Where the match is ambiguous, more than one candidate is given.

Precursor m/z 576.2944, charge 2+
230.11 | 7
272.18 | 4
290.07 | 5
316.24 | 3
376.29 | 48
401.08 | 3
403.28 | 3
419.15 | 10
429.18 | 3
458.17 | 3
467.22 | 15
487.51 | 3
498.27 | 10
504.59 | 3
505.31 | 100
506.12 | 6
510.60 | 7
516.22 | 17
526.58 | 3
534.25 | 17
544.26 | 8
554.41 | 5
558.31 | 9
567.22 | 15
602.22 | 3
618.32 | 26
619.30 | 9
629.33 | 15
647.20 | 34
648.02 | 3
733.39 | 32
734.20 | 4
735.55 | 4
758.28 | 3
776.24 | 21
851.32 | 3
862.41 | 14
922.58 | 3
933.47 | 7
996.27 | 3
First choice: MSAEDIEK[TMT6plex]
P(correct): 0.99
Chemical formula: C45[13C]4H83N10[15N]O18S | Calculated mass: 1150.5743 Da | Mass error: -0.0 ppm | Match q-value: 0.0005 | Residues the ladder does not order: M1-S2
Peak identities:
m/z 376.29: y1+
m/z 505.31: y2+
m/z 618.32: y3+
m/z 733.39: y4+
m/z 862.41: y5+
m/z 933.47: y6+
m/z 467.22: y6++
m/z 290.07: b3+
m/z 419.15: b4+
m/z 534.25: b5+
m/z 647.20: b6+
m/z 776.24: b7+
m/z 272.18: b3-H2O+
m/z 401.08: b4-H2O+
m/z 516.22: b5-H2O+
m/z 629.33: b6-H2O+
m/z 758.28: b7-H2O+
m/z 567.22: precursor-H2O++
m/z 619.30: y3+ isotope
m/z 648.02: b6+ isotope
m/z 734.20: y4+ isotope

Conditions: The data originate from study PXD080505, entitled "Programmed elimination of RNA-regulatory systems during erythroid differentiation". Species listed for the study: Homo sapiens and Mus musculus. Sample details: material: sorted blood reticulocytes; method: TMT multiplexed, SPS-MS3 with FAIMS; fraction: BPRP fraction 04. The protein sample was treated with trypsin for digestion. Fragmentation = CID. Expect fragment mass errors of up to 0.5 m/z.